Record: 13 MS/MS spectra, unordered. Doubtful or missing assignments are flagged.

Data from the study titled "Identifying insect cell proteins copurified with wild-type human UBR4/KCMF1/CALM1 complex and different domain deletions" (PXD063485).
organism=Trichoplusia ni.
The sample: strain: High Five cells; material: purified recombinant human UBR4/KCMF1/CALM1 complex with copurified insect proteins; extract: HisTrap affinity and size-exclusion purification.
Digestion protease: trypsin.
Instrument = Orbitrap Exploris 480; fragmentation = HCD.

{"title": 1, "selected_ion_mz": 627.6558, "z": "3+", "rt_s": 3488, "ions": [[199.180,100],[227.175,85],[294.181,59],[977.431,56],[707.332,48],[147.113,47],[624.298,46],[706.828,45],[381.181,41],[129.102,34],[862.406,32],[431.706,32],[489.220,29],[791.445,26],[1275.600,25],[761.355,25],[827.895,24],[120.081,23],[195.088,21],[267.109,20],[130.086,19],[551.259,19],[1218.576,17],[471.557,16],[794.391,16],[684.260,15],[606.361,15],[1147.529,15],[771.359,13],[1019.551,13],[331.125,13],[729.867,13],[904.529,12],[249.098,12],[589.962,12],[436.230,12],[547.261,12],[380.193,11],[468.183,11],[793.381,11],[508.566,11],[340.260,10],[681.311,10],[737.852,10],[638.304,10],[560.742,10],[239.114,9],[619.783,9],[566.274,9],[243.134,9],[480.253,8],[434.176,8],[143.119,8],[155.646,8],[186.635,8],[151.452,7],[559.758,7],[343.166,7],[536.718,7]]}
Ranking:
1. ILLEHGAGIN[Deamidated]THSNEFK (0.99)
What each peak is: 147.113 [y1+], 294.181 [y2+], 624.298 [y5+], 761.355 [y6+], 381.181 [y6++], 862.406 [y7+], 431.706 [y7++], 977.431 [y8+], 489.220 [y8++], 1147.529 [y10+], 1218.576 [y11+], 1275.600 [y12+], 638.304 [y12++], 706.828 [y13++], 771.359 [y14++], 827.895 [y15++], 589.962 [y16+++], 227.175 [b2+], 340.260 [b3+], 606.361 [b5+], 791.445 [b8+], 904.529 [b9+], 1019.551 [b10+], 729.867 [b14++], 794.391 [b15++], 129.102 [y1-H2O+], 130.086 [y1-NH3+], 199.180 [a2+], 195.088 [int(HG)], 239.114 [int(TH)], 243.134 [int(LE)], 249.098 [int(EH-H2O)], 267.109 [int(EH)], 331.125 [int(SNE)], 380.193 [int(LEH)], 468.183 [int(HSNE)], 120.081 [F immonium], 707.332 [y13++ M+1]

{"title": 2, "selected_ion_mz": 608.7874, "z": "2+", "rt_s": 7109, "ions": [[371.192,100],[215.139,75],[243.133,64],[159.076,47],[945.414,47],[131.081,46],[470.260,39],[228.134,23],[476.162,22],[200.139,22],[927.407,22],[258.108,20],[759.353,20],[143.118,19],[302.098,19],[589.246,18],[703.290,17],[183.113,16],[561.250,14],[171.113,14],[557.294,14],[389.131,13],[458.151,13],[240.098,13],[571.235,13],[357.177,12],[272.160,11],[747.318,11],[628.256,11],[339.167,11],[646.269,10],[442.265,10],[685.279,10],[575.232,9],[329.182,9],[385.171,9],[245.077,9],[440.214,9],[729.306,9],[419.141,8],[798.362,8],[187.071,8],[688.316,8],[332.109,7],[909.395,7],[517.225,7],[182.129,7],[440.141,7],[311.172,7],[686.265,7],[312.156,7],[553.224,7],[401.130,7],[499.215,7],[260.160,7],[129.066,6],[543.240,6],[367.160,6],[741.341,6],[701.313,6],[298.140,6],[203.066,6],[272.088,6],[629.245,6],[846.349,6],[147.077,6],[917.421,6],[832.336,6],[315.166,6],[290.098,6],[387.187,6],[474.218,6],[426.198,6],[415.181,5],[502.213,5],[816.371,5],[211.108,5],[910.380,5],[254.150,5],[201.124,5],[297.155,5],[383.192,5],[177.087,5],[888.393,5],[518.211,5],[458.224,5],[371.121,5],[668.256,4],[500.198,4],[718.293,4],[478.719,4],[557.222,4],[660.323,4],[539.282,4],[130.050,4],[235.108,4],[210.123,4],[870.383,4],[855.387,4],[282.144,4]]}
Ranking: no reliable match

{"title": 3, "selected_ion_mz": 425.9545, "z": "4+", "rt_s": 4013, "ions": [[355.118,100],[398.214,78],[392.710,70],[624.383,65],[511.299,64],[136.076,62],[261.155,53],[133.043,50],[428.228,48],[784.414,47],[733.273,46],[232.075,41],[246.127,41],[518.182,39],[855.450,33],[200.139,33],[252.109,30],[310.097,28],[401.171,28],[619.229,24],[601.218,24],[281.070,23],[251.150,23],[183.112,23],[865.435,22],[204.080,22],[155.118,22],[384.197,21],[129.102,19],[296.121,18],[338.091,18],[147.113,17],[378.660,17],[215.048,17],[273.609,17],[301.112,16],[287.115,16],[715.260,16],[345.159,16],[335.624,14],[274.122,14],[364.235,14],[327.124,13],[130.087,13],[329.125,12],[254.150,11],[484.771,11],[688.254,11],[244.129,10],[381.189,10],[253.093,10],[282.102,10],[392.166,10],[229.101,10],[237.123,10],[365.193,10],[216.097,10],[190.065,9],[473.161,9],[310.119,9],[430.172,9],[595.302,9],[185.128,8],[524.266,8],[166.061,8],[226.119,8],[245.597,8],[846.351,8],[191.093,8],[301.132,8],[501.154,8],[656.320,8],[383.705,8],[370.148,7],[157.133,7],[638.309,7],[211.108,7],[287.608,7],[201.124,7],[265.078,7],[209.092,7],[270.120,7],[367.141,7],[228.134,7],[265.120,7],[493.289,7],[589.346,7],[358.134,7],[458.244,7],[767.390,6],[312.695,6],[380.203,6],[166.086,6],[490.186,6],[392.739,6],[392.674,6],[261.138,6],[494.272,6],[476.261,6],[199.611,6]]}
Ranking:
1. [Carbamidomethyl]-C[Carbamidomethyl]HYTNIAC[Carbamidomethyl]LLHNK (0.45)
2. C[Carbamidomethyl]H[Carbamidomethyl]YTNIAC[Carbamidomethyl]LLHNK (0.30)
What each peak is (best match): 147.113 [y1+], 261.155 [y2+], 398.214 [y3+], 199.611 [y3++], 511.299 [y4+], 624.383 [y5+], 312.695 [y5++], 784.414 [y6+], 392.710 [y6++], 855.450 [y7+], 428.228 [y7++], 484.771 [y8++], 355.118 [b2+], 518.182 [b3+], 619.229 [b4+], 310.119 [b4++], 733.273 [b5+], 367.141 [b5++], 846.351 [b6+], 129.102 [y1-H2O+], 130.087 [y1-NH3+], 244.129 [y2-NH3+], 380.203 [y3-H2O+], 381.189 [y3-NH3+], 493.289 [y4-H2O+], 494.272 [y4-NH3+], 767.390 [y6-NH3+], 384.197 [y6-NH3++], 476.261 [y8-NH3++], 601.218 [b4-H2O+], 301.112 [b4-H2O++], 715.260 [b5-H2O+], 358.134 [b5-H2O++], 190.065 [a1+], 327.124 [a2+], 490.186 [a3+], 157.133 [int(IA-CO)], 185.128 [int(IA)], 200.139 [int(NI-CO)], 204.080 [int(AC[Carbamidomethyl]-CO)], 216.097 [int(TN)], 228.134 [int(NI)], 232.075 [int(AC[Carbamidomethyl])], 237.123 [int(YT-CO)], 246.127 [int(C[Carbamidomethyl]L-CO)], 251.150 [int(LH)], 252.109 [int(HN)], 265.120 [int(YT)], 274.122 [int(C[Carbamidomethyl]L)], 301.132 [int(HY)], 345.159 [int(IAC[Carbamidomethyl])], 364.235 [int(LLH)], 365.193 [int(LHN)], 458.244 [int(IAC[Carbamidomethyl]L)], 524.266 [int(C[Carbamidomethyl]LLH)], 133.043 [C(cam) immonium], 136.076 [Y immonium]

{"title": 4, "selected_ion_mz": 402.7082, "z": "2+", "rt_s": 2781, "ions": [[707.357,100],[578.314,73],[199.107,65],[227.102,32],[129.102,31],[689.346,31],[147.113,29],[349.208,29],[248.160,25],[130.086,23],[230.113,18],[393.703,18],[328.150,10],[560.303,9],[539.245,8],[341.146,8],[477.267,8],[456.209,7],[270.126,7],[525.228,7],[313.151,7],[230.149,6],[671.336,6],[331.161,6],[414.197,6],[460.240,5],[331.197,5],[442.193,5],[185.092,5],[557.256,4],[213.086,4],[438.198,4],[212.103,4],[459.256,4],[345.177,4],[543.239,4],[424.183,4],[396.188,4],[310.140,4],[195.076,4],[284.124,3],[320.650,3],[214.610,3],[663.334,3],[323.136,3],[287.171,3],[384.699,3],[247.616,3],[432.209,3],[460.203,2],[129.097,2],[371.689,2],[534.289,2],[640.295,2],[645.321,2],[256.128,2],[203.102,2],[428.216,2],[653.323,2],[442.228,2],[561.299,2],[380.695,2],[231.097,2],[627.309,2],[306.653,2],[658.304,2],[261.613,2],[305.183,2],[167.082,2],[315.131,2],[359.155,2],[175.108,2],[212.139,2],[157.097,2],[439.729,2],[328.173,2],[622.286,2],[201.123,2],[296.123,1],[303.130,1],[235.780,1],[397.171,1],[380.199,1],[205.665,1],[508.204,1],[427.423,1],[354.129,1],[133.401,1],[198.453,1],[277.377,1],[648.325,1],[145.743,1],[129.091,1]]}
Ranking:
1. PETQTTK (0.99)
What each peak is: 147.113 [y1+], 248.160 [y2+], 349.208 [y3+], 477.267 [y4+], 578.314 [y5+], 707.357 [y6+], 227.102 [b2+], 328.150 [b3+], 456.209 [b4+], 557.256 [b5+], 658.304 [b6+], 129.102 [y1-H2O+], 130.086 [y1-NH3+], 230.149 [y2-H2O+], 331.197 [y3-H2O+], 459.256 [y4-H2O+], 460.240 [y4-NH3+], 560.303 [y5-H2O+], 689.346 [y6-H2O+], 345.177 [y6-H2O++], 310.140 [b3-H2O+], 438.198 [b4-H2O+], 539.245 [b5-H2O+], 640.295 [b6-H2O+], 199.107 [a2+], 428.216 [a4+], 393.703 [precursor-H2O++], 175.108 [int(TT-CO)], 185.092 [int(TT-H2O)], 203.102 [int(TT)], 212.103 [int(TQ-H2O)], 213.086 [int(ET-H2O)], 230.113 [int(TQ)], 231.097 [int(ET)], 313.151 [int(TQT-H2O)], 331.161 [int(TQT)], 341.146 [int(ETQ-H2O)], 359.155 [int(ETQ)], 432.209 [int(TQTT)], 460.203 [int(ETQT)]

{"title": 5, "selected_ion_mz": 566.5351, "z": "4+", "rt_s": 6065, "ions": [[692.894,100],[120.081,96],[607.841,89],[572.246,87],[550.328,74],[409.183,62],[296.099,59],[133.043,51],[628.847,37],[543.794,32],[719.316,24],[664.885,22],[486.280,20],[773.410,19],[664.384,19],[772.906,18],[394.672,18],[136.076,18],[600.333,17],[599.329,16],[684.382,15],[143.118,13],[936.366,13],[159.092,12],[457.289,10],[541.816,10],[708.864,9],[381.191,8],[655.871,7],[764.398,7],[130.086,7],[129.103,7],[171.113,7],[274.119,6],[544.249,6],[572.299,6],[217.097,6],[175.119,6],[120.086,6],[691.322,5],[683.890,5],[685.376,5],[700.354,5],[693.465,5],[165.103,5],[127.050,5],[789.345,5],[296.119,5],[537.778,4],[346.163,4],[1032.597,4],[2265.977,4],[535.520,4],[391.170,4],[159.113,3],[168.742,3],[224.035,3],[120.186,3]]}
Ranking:
1. [Carbamyl]-DHIYFC[Carbamidomethyl]GLDWNNLLRRK (0.80)
What each peak is: 457.289 [y7++], 550.328 [y8++], 607.841 [y9++], 664.384 [y10++], 692.894 [y11++], 772.906 [y12++], 296.099 [b2+], 409.183 [b3+], 572.246 [b4+], 719.316 [b5+], 936.366 [b7+], 129.103 [y1-H2O+], 130.086 [y1-NH3+], 541.816 [y8-NH3++], 599.329 [y9-NH3++], 655.871 [y10-NH3++], 683.890 [y11-H2O++], 684.382 [y11-NH3++], 764.398 [y12-NH3++], 391.170 [b3-H2O+], 381.191 [a3+], 544.249 [a4+], 691.322 [a5+], 143.118 [int(GL-CO)], 171.113 [int(GL)], 120.081 [F immonium], 133.043 [C(cam) immonium], 136.076 [Y immonium], 159.092 [W immonium], 664.885 [y10++ M+1], 773.410 [y12++ M+1]

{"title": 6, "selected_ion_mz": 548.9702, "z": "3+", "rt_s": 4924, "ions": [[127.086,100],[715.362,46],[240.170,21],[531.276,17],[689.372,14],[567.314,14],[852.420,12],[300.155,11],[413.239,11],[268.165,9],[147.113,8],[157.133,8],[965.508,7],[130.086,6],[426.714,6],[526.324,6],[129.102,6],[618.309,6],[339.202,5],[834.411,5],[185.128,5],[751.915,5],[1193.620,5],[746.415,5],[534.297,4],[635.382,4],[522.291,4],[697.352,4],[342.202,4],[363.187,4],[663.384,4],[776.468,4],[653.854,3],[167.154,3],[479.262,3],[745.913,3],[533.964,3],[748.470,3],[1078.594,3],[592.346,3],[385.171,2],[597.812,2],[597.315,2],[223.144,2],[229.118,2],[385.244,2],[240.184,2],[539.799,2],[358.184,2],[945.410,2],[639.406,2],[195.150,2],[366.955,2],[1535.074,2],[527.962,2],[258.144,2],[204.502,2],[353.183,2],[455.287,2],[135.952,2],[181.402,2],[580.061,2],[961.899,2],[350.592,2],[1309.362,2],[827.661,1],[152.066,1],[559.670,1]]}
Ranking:
1. [Carbamidomethyl]-PLAIDLLHPSPASEK (0.85)
What each peak is: 147.113 [y1+], 363.187 [y3+], 531.276 [y5+], 618.309 [y6+], 715.362 [y7+], 358.184 [y7++], 852.420 [y8+], 426.714 [y8++], 965.508 [y9+], 1078.594 [y10+], 539.799 [y10++], 1193.620 [y11+], 597.315 [y11++], 653.854 [y12++], 689.372 [y13++], 745.913 [y14++], 268.165 [b2+], 339.202 [b3+], 567.314 [b5+], 129.102 [y1-H2O+], 130.086 [y1-NH3+], 258.144 [y2-H2O+], 697.352 [y7-H2O+], 834.411 [y8-H2O+], 127.086 [a1+], 240.170 [a2+], 157.133 [int(LA-CO)], 185.128 [int(LA)], 229.118 [int(ID)], 300.155 [int(AID)], 342.202 [int(IDL)], 353.183 [int(PSPA)], 385.171 [int(PASE)], 413.239 [int(LAID)], 455.287 [int(IDLL)], 479.262 [int(DLLH)], 597.812 [y11++ M+1], 746.415 [y14++ M+1]

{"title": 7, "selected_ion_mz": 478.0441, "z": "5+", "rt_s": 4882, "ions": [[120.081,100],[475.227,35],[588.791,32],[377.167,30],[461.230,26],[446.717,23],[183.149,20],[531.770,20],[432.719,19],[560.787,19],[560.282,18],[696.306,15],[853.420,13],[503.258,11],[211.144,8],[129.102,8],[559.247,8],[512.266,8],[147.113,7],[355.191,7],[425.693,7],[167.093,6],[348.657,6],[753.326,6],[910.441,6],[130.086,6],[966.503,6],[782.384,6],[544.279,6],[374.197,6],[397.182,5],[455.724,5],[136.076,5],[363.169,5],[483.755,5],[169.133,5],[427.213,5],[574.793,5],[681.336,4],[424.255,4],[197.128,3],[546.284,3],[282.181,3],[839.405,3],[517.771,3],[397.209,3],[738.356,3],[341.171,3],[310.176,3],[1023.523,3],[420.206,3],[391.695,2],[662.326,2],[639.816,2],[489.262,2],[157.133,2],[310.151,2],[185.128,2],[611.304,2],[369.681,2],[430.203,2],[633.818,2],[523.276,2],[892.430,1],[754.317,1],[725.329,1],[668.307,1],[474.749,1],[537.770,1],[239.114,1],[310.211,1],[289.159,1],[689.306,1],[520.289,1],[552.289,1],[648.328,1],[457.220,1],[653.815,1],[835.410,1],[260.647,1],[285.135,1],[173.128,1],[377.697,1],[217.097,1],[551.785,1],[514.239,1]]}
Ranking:
1. RGSEEHPVINFPLATH[Carbamidomethyl]FSYK (0.35)
2. RGSEEH[Carbamidomethyl]PVINFPLATHFSYK (0.10)
What each peak is (best match): 147.113 [y1+], 310.176 [y2+], 397.209 [y3+], 544.279 [y4+], 738.356 [y5+], 369.681 [y5++], 839.405 [y6+], 420.206 [y6++], 910.441 [y7+], 455.724 [y7++], 1023.523 [y8+], 512.266 [y8++], 560.787 [y9++], 374.197 [y9+++], 461.230 [y11+++], 430.203 [b4+], 559.247 [b5+], 696.306 [b6+], 348.657 [b6++], 397.182 [b7++], 892.430 [b8+], 446.717 [b8++], 503.258 [b9++], 560.282 [b10++], 633.818 [b11++], 129.102 [y1-H2O+], 130.086 [y1-NH3+], 551.785 [y9-H2O++], 668.307 [a6+], 157.133 [int(LA-CO)], 169.133 [int(PV-CO)], 183.149 [int(PL-CO)], 185.128 [int(LA)], 197.128 [int(PV)], 211.144 [int(PL)], 282.181 [int(PLA)], 310.211 [int(PVI)], 424.255 [int(PVIN)], 514.239 [int(ATH[Carbamidomethyl]F)], 120.081 [F immonium], 136.076 [Y immonium], 552.289 [y9-H2O++ M+1]

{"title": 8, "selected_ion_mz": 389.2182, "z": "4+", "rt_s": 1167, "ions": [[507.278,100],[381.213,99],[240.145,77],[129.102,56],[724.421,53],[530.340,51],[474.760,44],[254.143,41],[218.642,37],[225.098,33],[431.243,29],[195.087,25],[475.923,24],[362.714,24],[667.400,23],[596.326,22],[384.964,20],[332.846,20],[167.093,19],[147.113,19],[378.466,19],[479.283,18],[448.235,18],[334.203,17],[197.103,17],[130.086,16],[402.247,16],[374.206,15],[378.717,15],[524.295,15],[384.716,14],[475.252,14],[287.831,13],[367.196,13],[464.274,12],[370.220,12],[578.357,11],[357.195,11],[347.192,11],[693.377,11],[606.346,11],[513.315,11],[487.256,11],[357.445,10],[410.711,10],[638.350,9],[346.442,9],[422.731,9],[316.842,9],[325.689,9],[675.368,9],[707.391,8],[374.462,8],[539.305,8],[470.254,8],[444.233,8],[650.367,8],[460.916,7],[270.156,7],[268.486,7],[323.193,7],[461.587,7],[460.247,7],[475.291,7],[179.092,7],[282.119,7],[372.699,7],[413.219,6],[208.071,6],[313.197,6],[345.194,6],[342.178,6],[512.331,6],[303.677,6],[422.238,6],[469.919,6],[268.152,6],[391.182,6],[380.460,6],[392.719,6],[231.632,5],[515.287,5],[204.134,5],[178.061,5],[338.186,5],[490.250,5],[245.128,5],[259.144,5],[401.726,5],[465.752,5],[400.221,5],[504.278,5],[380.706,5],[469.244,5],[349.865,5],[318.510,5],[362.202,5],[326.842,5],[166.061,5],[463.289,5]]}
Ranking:
1. [Carbamyl]-LRGHVSHGHGRIGK (0.80)
What each peak is: 147.113 [y1+], 204.134 [y2+], 530.340 [y5+], 667.400 [y6+], 334.203 [y6++], 724.421 [y7+], 362.714 [y7++], 431.243 [y8++], 287.831 [y8+++], 474.760 [y9++], 316.842 [y9+++], 524.295 [y10++], 349.865 [y10+++], 313.197 [b2+], 370.220 [b3+], 507.278 [b4+], 254.143 [b4++], 606.346 [b5+], 303.677 [b5++], 693.377 [b6+], 347.192 [b6++], 444.233 [b8++], 342.178 [b9+++], 413.219 [b11+++], 469.919 [b13+++], 130.086 [y1-NH3+], 513.315 [y5-NH3+], 650.367 [y6-NH3+], 325.689 [y6-NH3++], 707.391 [y7-NH3+], 422.731 [y8-NH3++], 465.752 [y9-H2O++], 515.287 [y10-H2O++], 490.250 [b4-NH3+], 675.368 [b6-H2O+], 338.186 [b6-H2O++], 129.102 [a1+], 479.283 [a4+], 384.716 [precursor-H2O++++], 384.964 [precursor-NH3++++], 167.093 [int(GH-CO)], 195.087 [int(GH)], 197.103 [int(SH-CO)], 225.098 [int(SH)], 282.119 [int(SHG)], 464.274 [int(HGRI)], 470.254 [b13+++ M+1]

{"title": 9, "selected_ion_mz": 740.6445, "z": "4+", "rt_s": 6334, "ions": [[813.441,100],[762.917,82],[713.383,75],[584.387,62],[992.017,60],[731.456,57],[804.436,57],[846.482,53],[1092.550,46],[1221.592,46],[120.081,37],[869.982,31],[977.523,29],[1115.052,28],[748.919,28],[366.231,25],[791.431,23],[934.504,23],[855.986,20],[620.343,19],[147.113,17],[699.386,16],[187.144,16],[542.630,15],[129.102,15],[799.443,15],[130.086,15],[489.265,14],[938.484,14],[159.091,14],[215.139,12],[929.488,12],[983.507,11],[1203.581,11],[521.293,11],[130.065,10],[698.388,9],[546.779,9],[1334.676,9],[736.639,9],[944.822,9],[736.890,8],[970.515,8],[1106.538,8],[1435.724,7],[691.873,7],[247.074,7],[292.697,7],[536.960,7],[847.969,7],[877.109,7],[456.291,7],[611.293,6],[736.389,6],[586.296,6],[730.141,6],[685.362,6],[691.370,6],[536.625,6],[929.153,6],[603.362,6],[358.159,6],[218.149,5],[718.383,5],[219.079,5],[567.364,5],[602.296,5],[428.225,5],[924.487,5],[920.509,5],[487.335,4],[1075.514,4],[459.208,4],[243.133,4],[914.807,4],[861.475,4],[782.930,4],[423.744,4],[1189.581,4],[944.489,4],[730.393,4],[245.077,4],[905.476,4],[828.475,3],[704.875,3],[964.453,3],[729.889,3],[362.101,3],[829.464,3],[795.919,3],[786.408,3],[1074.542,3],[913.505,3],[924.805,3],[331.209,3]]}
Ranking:
1. [Carbamyl]-IRDASVTVRPTWVTIEDMDFPRLAK (0.35)
What each peak is: 147.113 [y1+], 218.149 [y2+], 487.335 [y4+], 584.387 [y5+], 292.697 [y5++], 731.456 [y6+], 366.231 [y6++], 846.482 [y7+], 423.744 [y7++], 977.523 [y8+], 489.265 [y8++], 1092.550 [y9+], 546.779 [y9++], 1221.592 [y10+], 1334.676 [y11+], 1435.724 [y12+], 428.225 [b3+], 586.296 [b5+], 685.362 [b6+], 786.408 [b7+], 521.293 [b9++], 620.343 [b11++], 713.383 [b12++], 762.917 [b13++], 813.441 [b14++], 542.630 [b14+++], 869.982 [b15++], 934.504 [b16++], 992.017 [b17++], 1115.052 [b19++], 877.109 [b22+++], 914.807 [b23+++], 938.484 [b24+++], 130.086 [y1-NH3+], 567.364 [y5-NH3+], 828.475 [y7-H2O+], 829.464 [y7-NH3+], 1074.542 [y9-H2O+], 1075.514 [y9-NH3+], 1203.581 [y10-H2O+], 602.296 [y10-H2O++], 704.875 [b12-NH3++], 804.436 [b14-H2O++], 861.475 [b15-NH3++], 983.507 [b17-NH3++], 1106.538 [b19-NH3++], 129.102 [a1+], 736.389 [precursor-NH3++++], 187.144 [int(TI-CO)], 215.139 [int(TI)], 219.079 [int(DM-CO)], 243.133 [int(IE)], 245.077 [int(ED)], 247.074 [int(DM)], 358.159 [int(IED)], 362.101 [int(DMD)], 456.291 [int(VTVR)], 459.208 [int(TIED)], 698.388 [int(PTWVTI)], 120.081 [F immonium], 159.091 [W immonium], 736.639 [precursor-NH3++++ M+1], 736.890 [precursor-NH3++++ M+2]

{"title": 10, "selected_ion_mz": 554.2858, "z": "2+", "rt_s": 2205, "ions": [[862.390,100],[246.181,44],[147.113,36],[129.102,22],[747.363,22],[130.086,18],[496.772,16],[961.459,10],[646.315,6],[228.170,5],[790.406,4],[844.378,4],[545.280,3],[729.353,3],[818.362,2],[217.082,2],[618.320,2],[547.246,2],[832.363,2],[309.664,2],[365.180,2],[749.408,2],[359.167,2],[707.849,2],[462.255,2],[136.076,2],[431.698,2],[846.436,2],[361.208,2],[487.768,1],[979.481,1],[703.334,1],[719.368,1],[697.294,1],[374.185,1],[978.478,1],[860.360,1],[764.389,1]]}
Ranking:
1. DSRTSVTDVK (0.99)
What each peak is: 147.113 [y1+], 246.181 [y2+], 361.208 [y3+], 462.255 [y4+], 749.408 [y7+], 496.772 [y9++], 359.167 [b3+], 547.246 [b5+], 646.315 [b6+], 747.363 [b7+], 374.185 [b7++], 862.390 [b8+], 431.698 [b8++], 961.459 [b9+], 129.102 [y1-H2O+], 130.086 [y1-NH3+], 228.170 [y2-H2O+], 487.768 [y9-H2O++], 729.353 [b7-H2O+], 365.180 [b7-H2O++], 844.378 [b8-H2O+], 618.320 [a6+], 719.368 [a7+], 545.280 [precursor-H2O++], 217.082 [int(TD)]

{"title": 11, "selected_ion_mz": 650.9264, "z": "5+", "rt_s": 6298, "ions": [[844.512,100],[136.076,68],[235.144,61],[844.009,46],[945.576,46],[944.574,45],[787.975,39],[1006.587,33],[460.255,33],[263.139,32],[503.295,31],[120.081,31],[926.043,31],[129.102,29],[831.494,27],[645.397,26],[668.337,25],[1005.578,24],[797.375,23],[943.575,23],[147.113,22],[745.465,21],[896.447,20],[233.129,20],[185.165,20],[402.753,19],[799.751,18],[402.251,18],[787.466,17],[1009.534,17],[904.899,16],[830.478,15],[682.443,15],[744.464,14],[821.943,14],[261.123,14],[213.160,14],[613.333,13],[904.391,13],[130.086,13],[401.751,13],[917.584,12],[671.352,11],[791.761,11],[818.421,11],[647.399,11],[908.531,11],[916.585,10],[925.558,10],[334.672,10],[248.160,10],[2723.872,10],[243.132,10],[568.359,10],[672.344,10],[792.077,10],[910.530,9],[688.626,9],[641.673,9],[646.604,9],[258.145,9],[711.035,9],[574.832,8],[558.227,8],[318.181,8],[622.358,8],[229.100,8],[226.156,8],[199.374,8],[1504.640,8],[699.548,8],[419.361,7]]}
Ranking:
1. KPYAPNN[Deamidated]GENQIVHMFTNALLVEPHDATK picked at isotope +1 (0.50)
2. KPYAPNNGEN[Deamidated]QIVHMFTNALLVEPHDATK picked at isotope +1 (0.15)
3. KPYAPNNGENQIVHMFTN[Deamidated]ALLVEPHDATK picked at isotope +1 (0.15)
What each peak is (best match): 147.113 [y1+], 248.160 [y2+], 668.337 [y6+], 334.672 [y6++], 797.375 [y7+], 896.447 [y8+], 1009.534 [y9+], 641.673 [y17+++], 226.156 [b2+], 460.255 [b4+], 671.352 [b6+], 818.421 [b22+++], 129.102 [y1-H2O+], 130.086 [y1-NH3+], 120.081 [F immonium], 136.076 [Y immonium]

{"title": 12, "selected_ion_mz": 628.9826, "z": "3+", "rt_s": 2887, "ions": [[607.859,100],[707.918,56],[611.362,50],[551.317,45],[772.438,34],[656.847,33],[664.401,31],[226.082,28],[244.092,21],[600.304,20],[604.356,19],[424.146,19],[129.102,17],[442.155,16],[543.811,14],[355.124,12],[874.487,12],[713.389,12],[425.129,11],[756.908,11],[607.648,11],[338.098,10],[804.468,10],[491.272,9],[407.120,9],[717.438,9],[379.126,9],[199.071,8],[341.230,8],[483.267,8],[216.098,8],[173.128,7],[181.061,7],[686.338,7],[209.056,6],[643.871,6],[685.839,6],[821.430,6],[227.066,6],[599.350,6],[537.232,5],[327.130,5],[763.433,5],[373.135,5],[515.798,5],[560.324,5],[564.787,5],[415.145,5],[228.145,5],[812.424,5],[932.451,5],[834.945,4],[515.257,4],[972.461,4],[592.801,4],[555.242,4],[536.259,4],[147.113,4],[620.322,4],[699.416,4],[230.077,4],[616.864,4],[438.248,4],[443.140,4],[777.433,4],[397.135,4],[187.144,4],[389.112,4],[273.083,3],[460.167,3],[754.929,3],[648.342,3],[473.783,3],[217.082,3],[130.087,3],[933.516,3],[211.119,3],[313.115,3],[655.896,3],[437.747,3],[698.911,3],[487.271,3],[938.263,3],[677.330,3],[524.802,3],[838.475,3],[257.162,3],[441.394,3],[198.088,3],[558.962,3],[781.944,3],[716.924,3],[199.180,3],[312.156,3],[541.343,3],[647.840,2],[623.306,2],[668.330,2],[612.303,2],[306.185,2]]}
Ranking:
1. ENESIIARPPS[Phospho]PPRNK (0.98)
What each peak is: 147.113 [y1+], 611.362 [y5+], 306.185 [y5++], 972.461 [y8+], 564.787 [y9++], 600.304 [y10++], 656.847 [y11++], 713.389 [y12++], 756.908 [y13++], 821.430 [y14++], 244.092 [b2+], 373.135 [b3+], 460.167 [b4+], 686.338 [b6+], 129.102 [y1-H2O+], 130.087 [y1-NH3+], 777.433 [y7-H3PO4+], 874.487 [y8-H3PO4+], 437.747 [y8-H3PO4++], 515.798 [y9-H3PO4++], 551.317 [y10-H3PO4++], 607.859 [y11-H3PO4++], 647.840 [y11-H2O++], 664.401 [y12-H3PO4++], 707.918 [y13-H3PO4++], 772.438 [y14-H3PO4++], 812.424 [y14-H2O++], 226.082 [b2-H2O+], 227.066 [b2-NH3+], 355.124 [b3-H2O+], 442.155 [b4-H2O+], 443.140 [b4-NH3+], 555.242 [b5-H2O+], 668.330 [b6-H2O+], 216.098 [a2+], 623.306 [precursor-NH3+++], 199.071 [int(ES-H2O)], 217.082 [int(ES)], 228.145 [int(AR)], 341.230 [int(IAR)], 648.342 [y11-H2O++ M+1]

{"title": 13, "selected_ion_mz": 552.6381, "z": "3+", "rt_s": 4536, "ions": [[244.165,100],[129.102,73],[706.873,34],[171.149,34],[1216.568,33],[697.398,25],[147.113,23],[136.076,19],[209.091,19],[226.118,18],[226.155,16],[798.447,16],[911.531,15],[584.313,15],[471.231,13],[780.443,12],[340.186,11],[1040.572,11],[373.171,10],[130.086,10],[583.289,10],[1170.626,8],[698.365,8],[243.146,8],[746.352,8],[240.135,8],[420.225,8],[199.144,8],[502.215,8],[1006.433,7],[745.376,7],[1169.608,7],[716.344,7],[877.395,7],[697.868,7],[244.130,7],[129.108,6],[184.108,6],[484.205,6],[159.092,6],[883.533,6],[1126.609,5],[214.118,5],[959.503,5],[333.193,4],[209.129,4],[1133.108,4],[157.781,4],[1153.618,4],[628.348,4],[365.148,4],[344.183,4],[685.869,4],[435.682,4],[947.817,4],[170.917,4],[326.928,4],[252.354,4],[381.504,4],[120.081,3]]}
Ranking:
1. [Carbamyl]-AARELLTLEEKDPK (0.80)
What each peak is: 147.113 [y1+], 244.165 [y2+], 745.376 [y6+], 959.503 [y8+], 471.231 [b4+], 584.313 [b5+], 697.398 [b6+], 798.447 [b7+], 911.531 [b8+], 1040.572 [b9+], 1169.608 [b10+], 706.873 [b12++], 129.102 [y1-H2O+], 130.086 [y1-NH3+], 226.155 [y2-H2O+], 697.868 [b12-H2O++], 698.365 [b12-NH3++], 883.533 [a8+], 244.130 [int(KD)], 344.183 [int(TLE)], 373.171 [int(EKD)], 502.215 [int(EEKD)]